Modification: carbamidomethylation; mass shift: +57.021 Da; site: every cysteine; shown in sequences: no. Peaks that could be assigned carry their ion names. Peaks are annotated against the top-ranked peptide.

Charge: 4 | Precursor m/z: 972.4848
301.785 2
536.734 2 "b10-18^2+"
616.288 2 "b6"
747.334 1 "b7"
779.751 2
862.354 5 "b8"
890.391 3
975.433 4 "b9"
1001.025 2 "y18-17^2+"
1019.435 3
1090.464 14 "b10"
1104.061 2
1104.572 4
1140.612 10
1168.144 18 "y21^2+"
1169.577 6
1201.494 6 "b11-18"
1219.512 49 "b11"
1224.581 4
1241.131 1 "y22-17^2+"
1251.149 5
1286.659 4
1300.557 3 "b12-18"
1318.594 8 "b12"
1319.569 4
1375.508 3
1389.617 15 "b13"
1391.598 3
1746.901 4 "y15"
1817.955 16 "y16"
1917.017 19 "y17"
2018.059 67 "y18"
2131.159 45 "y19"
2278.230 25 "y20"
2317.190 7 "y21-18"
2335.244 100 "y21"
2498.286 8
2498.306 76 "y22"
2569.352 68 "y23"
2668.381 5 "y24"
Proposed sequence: AETGKEMDLDEVAYGFLTVANETMTRPIRSITEAK (0.90)
Mods: none
Mass error: -0.7 ppm
Bond coverage: 15 of 34
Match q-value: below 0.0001
Neutral mass: 3885.910 Da
Order taken from the database: A1-E6, N21-K35

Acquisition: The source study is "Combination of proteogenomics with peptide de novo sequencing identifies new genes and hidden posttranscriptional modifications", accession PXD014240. The biological material was derived from Sordaria macrospora. Conditions of this sample: strain: R19027 (wild type); genotype: wild type; genome: PRJNA391581; material: mycelium; time: 7 days; medium: BMM liquid medium; method: trypsin digestion, pH 8. The protease used was trypsin.